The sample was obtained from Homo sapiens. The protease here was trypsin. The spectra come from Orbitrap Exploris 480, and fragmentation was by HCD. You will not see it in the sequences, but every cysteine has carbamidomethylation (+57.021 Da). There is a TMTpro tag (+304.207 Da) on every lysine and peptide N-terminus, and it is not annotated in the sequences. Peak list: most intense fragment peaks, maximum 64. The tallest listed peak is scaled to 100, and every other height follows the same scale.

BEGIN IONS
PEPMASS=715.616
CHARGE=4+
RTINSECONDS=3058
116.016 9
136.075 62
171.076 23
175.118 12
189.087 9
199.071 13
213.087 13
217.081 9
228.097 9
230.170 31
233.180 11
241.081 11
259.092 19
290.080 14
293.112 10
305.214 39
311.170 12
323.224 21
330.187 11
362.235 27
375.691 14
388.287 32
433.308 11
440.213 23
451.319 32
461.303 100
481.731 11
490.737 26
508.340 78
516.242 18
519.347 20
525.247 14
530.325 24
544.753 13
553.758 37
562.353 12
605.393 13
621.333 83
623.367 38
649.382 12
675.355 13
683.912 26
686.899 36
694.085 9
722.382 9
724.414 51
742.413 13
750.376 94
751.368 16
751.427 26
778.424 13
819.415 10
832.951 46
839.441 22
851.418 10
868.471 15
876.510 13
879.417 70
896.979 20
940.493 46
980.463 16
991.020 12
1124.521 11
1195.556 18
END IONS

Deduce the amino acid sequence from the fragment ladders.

With m/z 715.616 and charge 4+, the precursor has a neutral mass of 2858.435 Da.

y series, C-terminal end first, starting from the mass of water plus a proton (19.018):
y1 451.319: +432.301 = K(+304.21)
y2 508.340: +57.021 = G
y3 623.367: +115.027 = D
y4 724.414: +101.047 = T
y5 839.441: +115.027 = D
y6 940.493: +101.052 = T
Between the last y ion and the whole peptide (MH+): 1918.95 = a gap of unknown composition

With a proton (1.007) as the starting point, the b ladder from the N-terminus reads:
b1 362.235: +361.228 = G with the terminal +304.21
b2 461.303: +99.068 = V
b3 621.333: +160.030 = C(+57.02)
b4 750.376: +129.043 = E
b5 879.417: +129.041 = E
b6 980.463: +101.046 = T
b8 1124.521: +144.058 = maybe G + S; order not shown
b9 1195.556: +71.035 = A

Joining the ladders at b 1195.556 and y 940.493: 724.40 = a gap of unknown composition

Sequence with mass gaps: GVCEET(144.058 Da)A(724.40 Da)TDTDGK.

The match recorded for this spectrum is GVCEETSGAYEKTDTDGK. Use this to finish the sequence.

The gap of 144.058 is SG, calculated 144.053.
The gap of 724.40 is YEK(tmtpro), calculated 724.408.
Peptide mass: 2858.443 Da (calculated).

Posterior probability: 0.99
Explained peaks: 451.319 y1 | 508.340 y2 | 623.367 y3 | 724.414 y4 | 839.441 y5 | 940.493 y6 | 686.899 y7^2 | 751.427 y8^2 | 832.951 y9^2 | 868.471 y10^2 | 896.979 y11^2 | 991.020 y13^2 | 362.235 b1 | 461.303 b2 | 621.333 b3 | 750.376 b4 | 879.417 b5 | 980.463 b6 | 1124.521 b8 | 1195.556 b9 | 742.413 y8-18^2 | 433.308 a2 | 722.382 a4 | 851.418 a5 | 171.076 TS-18 internal | 189.087 TS internal | 199.071 TD-18 internal | 217.081 TD internal | 241.081 EE-18 internal | 259.092 EE internal | 290.080 CE internal | 293.112 YE internal | 562.353 EK internal | 649.382 KTD internal | 778.424 EKTD internal | 136.075 Y immonium | 305.214 intact tag